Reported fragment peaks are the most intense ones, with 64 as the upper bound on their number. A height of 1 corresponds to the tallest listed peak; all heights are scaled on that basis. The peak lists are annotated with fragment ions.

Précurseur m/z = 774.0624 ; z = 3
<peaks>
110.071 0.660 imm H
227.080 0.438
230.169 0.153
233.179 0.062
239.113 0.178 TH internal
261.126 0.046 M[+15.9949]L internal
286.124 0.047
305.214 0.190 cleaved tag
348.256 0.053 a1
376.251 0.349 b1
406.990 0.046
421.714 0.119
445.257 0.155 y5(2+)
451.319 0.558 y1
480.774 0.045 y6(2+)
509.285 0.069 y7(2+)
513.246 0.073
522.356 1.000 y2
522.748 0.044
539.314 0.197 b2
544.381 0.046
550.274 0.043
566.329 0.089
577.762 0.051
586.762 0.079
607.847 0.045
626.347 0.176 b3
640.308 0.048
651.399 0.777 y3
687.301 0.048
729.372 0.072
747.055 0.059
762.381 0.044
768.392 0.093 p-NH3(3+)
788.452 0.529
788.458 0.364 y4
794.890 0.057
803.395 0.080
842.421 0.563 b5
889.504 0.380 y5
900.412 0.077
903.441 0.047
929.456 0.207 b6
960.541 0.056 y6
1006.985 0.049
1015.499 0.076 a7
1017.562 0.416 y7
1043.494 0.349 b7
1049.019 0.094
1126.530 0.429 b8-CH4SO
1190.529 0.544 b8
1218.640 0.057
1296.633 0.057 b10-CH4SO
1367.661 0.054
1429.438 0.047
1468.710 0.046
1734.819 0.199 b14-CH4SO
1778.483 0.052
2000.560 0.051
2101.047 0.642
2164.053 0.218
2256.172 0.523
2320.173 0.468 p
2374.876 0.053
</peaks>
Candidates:
  [+304.2071]-AYSTDSNM[+15.9949]LGATHEAK[+304.2071] (prob. 0.99)
PTMs: a TMTpro tag on the N-terminus, oxidation on M8 and a TMTpro tag on K16 | Monoisotopic mass: 2319.1662 Da | Mass error: -0.4 ppm | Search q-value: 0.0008 | Precursor neutral mass: 2319.165 Da

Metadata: The peptides result from digestion with trypsin. Spectra from Orbitrap Exploris 480. Fragments with a clear isotope pattern were recalculated as singly charged ions.